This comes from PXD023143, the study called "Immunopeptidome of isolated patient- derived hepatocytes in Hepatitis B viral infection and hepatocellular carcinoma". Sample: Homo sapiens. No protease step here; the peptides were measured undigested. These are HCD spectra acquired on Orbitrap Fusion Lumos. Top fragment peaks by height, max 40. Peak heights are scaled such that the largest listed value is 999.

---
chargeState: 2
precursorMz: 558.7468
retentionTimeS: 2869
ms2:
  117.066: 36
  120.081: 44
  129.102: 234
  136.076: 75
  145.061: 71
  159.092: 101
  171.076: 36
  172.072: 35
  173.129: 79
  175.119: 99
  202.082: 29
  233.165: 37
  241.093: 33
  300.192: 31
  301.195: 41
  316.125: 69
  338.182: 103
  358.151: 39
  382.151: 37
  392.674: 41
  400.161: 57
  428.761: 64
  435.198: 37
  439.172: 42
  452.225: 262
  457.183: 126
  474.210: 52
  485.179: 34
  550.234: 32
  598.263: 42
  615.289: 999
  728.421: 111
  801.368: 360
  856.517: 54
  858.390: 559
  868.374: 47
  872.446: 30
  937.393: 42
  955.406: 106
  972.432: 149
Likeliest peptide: GSNGWYNYR [very strong]
Modified residues: none
Calculated mass: 1115.4785 Da
Matched intensity: 74%
Organism: Homo sapiens
Matched peaks: y4 = 615.289 | y6 = 858.390 | y5 = 801.368 | y3 = 452.225 | y7 = 972.432 | y7-NH3 = 955.406 | y2 = 338.182 | imm. W = 159.092 | y1 = 175.119 | imm. Y = 136.076 | b2 = 145.061 | b4 = 316.125 | y4-NH3 = 598.263 | y5-NH3++ = 392.674 | int. NGW = 358.151 | y3-NH3 = 435.198 | a2 = 117.066 | int. NG = 172.072 | b5-NH3 = 485.179 | b3-H2O = 241.093 | prec-NH3++ = 550.234 | int. SN = 202.082